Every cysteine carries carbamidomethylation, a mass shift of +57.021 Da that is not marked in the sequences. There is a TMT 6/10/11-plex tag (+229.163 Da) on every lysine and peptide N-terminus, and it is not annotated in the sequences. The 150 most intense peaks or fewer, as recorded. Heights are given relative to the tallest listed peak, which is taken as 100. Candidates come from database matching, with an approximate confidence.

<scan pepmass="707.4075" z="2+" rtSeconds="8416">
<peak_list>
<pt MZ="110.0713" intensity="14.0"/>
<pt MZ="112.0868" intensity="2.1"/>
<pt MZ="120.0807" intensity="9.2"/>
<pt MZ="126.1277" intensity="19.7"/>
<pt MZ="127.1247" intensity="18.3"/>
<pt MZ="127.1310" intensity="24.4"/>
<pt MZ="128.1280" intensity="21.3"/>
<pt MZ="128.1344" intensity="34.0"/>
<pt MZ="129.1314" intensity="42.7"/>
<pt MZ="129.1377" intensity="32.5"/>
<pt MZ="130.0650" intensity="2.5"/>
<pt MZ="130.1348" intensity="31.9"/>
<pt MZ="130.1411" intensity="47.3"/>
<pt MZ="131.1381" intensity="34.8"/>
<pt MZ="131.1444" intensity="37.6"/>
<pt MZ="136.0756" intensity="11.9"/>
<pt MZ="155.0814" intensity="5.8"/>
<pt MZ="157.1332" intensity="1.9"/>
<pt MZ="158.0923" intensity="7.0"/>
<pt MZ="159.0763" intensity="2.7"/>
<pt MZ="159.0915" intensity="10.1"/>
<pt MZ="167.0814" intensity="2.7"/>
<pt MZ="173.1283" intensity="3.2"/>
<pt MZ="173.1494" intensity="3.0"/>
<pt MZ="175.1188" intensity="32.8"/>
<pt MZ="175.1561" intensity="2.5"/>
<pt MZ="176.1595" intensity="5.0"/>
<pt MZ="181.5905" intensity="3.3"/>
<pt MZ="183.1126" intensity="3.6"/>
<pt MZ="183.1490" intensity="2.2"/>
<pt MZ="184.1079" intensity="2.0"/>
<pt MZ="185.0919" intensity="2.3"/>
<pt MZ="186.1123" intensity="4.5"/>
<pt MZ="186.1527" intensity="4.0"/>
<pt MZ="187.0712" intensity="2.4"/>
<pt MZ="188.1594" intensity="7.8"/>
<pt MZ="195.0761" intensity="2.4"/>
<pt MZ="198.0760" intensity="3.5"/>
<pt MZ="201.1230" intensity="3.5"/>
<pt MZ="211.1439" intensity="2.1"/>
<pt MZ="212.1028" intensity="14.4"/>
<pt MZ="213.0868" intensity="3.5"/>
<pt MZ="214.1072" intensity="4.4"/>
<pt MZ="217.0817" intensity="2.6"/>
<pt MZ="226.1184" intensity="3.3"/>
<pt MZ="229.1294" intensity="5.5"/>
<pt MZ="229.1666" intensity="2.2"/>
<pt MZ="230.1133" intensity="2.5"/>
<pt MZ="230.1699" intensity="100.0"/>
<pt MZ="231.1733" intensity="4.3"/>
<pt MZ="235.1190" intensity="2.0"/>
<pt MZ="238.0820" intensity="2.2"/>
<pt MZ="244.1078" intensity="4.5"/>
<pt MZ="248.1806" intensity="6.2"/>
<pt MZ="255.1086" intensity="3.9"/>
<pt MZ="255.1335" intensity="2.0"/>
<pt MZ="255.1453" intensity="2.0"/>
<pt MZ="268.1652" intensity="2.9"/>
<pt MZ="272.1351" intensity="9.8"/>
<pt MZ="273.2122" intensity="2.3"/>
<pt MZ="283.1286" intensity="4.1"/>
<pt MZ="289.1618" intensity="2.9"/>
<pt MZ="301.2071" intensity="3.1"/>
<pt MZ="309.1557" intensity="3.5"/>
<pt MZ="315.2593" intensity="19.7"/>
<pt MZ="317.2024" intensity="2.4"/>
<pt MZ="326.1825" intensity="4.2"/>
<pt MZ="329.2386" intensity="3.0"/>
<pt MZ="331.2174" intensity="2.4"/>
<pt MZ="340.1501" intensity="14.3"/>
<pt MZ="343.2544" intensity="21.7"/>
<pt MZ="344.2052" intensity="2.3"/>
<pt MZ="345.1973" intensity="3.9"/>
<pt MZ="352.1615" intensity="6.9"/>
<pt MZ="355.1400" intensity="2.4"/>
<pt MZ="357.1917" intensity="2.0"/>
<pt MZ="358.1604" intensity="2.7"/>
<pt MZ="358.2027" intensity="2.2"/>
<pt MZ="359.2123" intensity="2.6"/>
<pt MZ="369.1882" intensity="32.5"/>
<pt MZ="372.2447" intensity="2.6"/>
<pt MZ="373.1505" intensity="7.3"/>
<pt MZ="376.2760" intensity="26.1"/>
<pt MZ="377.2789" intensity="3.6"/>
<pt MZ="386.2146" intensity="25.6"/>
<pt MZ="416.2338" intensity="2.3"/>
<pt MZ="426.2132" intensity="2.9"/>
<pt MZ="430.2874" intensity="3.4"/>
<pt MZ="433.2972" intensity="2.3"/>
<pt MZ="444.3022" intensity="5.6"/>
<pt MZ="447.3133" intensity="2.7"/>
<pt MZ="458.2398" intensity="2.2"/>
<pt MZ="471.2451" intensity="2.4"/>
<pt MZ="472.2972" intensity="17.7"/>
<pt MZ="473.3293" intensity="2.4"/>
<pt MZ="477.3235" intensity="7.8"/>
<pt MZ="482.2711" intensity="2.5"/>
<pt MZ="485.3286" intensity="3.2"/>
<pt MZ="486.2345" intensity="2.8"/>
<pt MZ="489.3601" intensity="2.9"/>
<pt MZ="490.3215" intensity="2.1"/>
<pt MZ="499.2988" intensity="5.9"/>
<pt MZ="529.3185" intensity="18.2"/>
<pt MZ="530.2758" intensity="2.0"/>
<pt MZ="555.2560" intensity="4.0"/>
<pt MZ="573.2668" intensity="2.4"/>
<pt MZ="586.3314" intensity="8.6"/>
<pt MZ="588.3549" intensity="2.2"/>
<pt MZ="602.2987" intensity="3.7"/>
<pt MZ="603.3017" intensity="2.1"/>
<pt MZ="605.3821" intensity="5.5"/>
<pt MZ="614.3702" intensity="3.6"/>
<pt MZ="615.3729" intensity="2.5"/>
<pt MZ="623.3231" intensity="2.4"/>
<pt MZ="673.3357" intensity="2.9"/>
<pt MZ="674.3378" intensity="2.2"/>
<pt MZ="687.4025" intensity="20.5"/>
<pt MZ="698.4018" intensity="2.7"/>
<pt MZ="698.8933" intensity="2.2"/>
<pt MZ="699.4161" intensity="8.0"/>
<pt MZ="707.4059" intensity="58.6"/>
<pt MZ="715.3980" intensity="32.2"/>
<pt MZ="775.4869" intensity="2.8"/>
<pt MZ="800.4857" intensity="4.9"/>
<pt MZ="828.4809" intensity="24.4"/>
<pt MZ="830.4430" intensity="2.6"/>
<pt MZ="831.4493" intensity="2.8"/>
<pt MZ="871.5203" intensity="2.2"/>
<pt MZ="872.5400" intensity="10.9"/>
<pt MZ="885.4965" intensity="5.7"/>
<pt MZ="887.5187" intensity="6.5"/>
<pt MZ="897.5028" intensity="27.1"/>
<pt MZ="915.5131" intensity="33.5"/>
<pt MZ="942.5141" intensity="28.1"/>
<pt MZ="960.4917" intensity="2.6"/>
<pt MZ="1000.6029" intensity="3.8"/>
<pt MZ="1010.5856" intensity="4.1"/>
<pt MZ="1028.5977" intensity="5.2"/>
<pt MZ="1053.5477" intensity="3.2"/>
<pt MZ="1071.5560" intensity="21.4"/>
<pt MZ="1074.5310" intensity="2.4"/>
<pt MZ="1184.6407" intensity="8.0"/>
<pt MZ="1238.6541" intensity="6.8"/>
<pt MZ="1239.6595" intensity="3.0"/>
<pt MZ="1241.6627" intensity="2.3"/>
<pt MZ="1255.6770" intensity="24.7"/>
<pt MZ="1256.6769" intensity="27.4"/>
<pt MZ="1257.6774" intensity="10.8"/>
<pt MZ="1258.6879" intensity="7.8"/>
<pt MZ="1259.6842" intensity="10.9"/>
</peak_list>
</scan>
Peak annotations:
175.1188,y1
289.1618,y2
386.2146,y3
499.2988,y4
586.3314,y5
699.4161,y6
885.4965,y7
942.5141,y8
1071.5560,y9
343.2544,b1
472.2972,b2
529.3185,b3
715.3980,b4
828.4809,b5
915.5131,b6
1028.5977,b7
158.0923,y1-NH3
272.1351,y2-NH3
369.1882,y3-NH3
482.2711,y4-NH3
1053.5477,y9-H2O
897.5028,b6-H2O
1010.5856,b7-H2O
315.2593,a1
444.3022,a2
687.4025,a4
800.4857,a5
887.5187,a6
1000.6029,a7
698.4018,precursor-H2O²⁺
698.8933,precursor-NH3²⁺
707.4059,precursor²⁺
159.0763,int EG-CO
173.1283,int LS-CO
183.1126,int LS-H2O
183.1490,int IP-CO
184.1079,int PN-CO
187.0712,int EG
201.1230,int LS
211.1439,int IP
212.1028,int PN
244.1078,int GW
355.1400,int EGW-H2O
357.1917,int GWL
373.1505,int EGW
486.2345,int EGWL
112.0868,imm(R-NH3)
159.0915,imm(W)
230.1699,cleaved tag
126.1277,reporter ion
127.1247,reporter ion
127.1310,reporter ion
128.1280,reporter ion
128.1344,reporter ion
129.1314,reporter ion
129.1377,reporter ion
130.1348,reporter ion
130.1411,reporter ion
131.1381,reporter ion
131.1444,reporter ion
231.1733,cleaved tag 13C
Peptide call: IEGWLSIPNR
Confidence: 99%
Modifications: only the fixed ones
Calculated mass: 1412.7979 Da
Bonds covered: 9 of 9
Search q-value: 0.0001
Order not shown by the fragments: none

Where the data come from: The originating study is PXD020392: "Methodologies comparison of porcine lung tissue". Organism of origin: Sus scrofa domesticus. Enzymatic digestion was performed using trypsin. Instrument: Orbitrap Fusion Lumos (fragmentation by HCD).